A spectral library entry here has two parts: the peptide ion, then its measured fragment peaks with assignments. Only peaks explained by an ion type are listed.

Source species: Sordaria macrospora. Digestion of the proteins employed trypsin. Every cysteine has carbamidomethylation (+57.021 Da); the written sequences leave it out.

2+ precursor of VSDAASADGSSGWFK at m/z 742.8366
120.081, 17 <imm F>
129.102, 69 <y(1)-H2O>
130.086, 36 <y(1)-NH3>
143.081, 33 <internal AA>
147.112, 88 <y(1)>
159.076, 61 <internal AS>
159.091, 20 <imm W>
159.113, 126 <a(2)>
169.097, 40 <b(2)-H2O>
173.055, 16 <internal DG>
187.071, 89 <internal DA>
187.107, 155 <b(2)>
203.066, 52 <internal SD>
244.090, 15 <internal ADG>
256.092, 37 <internal SDA-H2O>
258.109, 73 <internal DAA>
274.102, 341 <internal SDA>
276.169, 13 <y(2)-H2O>
284.123, 216 <b(3)-H2O>
294.181, 160 <y(2)>
302.134, 333 <b(3)>
345.139, 329 <internal SDAA>
355.159, 15 <b(4)-H2O>
373.172, 123 <b(4)>
416.215, 61 <a(5)>
426.195, 33 <b(5)-H2O>
444.208, 78 <b(5)>
480.260, 82 <y(3)>
513.231, 62 <b(6)-H2O>
537.281, 120 <y(4)>
624.315, 139 <y(5)>
711.348, 86 <y(6)>
768.367, 446 <y(7)>
883.391, 512 <y(8)>
954.430, 430 <y(9)>
1023.452, 87 <y(10)-H2O>
1041.461, 999 <y(10)>
1094.487, 60 <y(11)-H2O>
1112.498, 584 <y(11)>
1165.530, 16 <y(12)-H2O>
1183.540, 159 <y(12)>
1298.561, 181 <y(13)>
1385.593, 115 <y(14)>
Confidence in the match: 99%

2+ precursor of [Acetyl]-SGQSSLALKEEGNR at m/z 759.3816
169.061, 103 <b(2)-H2O>
175.119, 94 <y(1)>
186.087, 373 <internal GQ>
187.073, 14 <b(2)>
255.111, 19 <internal GQS-H2O>
273.118, 26 <internal GQS>
297.120, 124 <b(3)-H2O>
315.129, 363 <b(3)>
346.183, 215 <y(3)>
384.151, 132 <b(4)-H2O>
402.162, 244 <b(4)>
458.742, 19 <y(8)++>
471.183, 307 <b(5)-H2O>
475.226, 294 <y(4)>
489.194, 71 <b(5)>
515.291, 21 <y(9)++>
558.806, 71 <y(10)++>
584.266, 331 <b(6)-H2O>
586.251, 56 <y(5)-H2O>
604.269, 473 <y(5)>
655.299, 39 <b(7)-H2O>
673.314, 174 <b(7)>
694.862, 84 <y(13)++>
732.363, 631 <y(6)>
750.377, 118 <precursor-H2O++>
750.869, 107 <precursor-NH3++>
828.423, 19 <y(7)-NH3>
845.448, 682 <y(7)>
916.485, 999 <y(8)>
1029.566, 389 <y(9)>
1043.529, 80 <b(10)>
1116.594, 461 <y(10)>
1172.585, 42 <b(11)>
1203.634, 587 <y(11)>
1343.641, 25 <b(13)>
Confidence in the match: 99%

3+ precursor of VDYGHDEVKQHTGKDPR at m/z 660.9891
175.119, 85 <y(1)>
215.102, 15 <b(2)>
254.162, 22 <y(2)-H2O>
255.145, 27 <y(2)-NH3>
272.172, 999 <y(2)>
402.197, 20 <internal TGKD>
473.178, 20 <internal DYGH>
544.250, 25 <a(5)>
572.242, 17 <b(5)>
673.359, 15 <y(6)>
687.277, 26 <b(6)>
705.335, 12 <b(12)++>
797.885, 16 <b(14)++>
810.418, 11 <y(7)>
816.310, 37 <b(7)>
846.393, 154 <b(15)-H2O++>
855.398, 175 <b(15)++>
915.385, 39 <b(8)>
1043.478, 13 <b(9)>
1153.514, 16 <b(10)-H2O>
1308.582, 15 <b(11)>
Confidence in the match: 99%